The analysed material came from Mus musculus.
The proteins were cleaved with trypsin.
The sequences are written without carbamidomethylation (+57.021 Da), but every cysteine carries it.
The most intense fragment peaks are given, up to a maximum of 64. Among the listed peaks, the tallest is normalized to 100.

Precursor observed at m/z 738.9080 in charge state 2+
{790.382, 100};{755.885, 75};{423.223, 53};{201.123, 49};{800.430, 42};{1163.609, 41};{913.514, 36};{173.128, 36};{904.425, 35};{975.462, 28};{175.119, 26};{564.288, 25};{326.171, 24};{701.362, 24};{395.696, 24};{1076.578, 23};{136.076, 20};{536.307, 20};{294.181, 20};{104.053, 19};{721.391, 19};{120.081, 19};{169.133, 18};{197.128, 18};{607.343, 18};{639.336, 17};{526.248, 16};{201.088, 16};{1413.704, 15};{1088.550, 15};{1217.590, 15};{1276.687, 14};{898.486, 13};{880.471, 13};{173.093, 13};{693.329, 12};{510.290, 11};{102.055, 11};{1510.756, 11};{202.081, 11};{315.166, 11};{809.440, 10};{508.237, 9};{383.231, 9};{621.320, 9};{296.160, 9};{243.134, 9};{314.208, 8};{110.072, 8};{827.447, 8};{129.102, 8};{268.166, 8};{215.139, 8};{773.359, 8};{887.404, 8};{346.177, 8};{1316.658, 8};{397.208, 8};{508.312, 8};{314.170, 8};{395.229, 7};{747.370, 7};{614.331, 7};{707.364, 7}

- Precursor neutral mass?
  That works out to 1475.801 Da: (m/z − 1.00728) × 2.

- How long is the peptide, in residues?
  Its length is 12 residues.

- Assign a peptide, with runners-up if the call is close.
  SLLSYIVSYYLR - 99%

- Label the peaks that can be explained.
  y1 = 175.119 | y4 = 614.331 | y5 = 701.362 | y6 = 800.430 | y7 = 913.514 | y8 = 1076.578 | y9 = 1163.609 | y10 = 1276.687 | b2 = 201.123 | b3 = 314.208 | b4-H2O = 383.231 | a2 = 173.128 | immonium Y = 136.076
Further peaks fit a co-eluting peptide: EAIETIVAAMSNLVPPVELANPENQFR (4+), giving b2 = 201.088 | b3 = 314.170 | y4 = 564.288 | y5 = 693.329 | y6 = 790.382 | b8 = 827.447 | b9 = 898.486 | y7 = 904.425 | y8 = 975.462 | y9 = 1088.550 | y10 = 1217.590 | y11 = 1316.658 | y12 = 1413.704 | y13 = 1510.756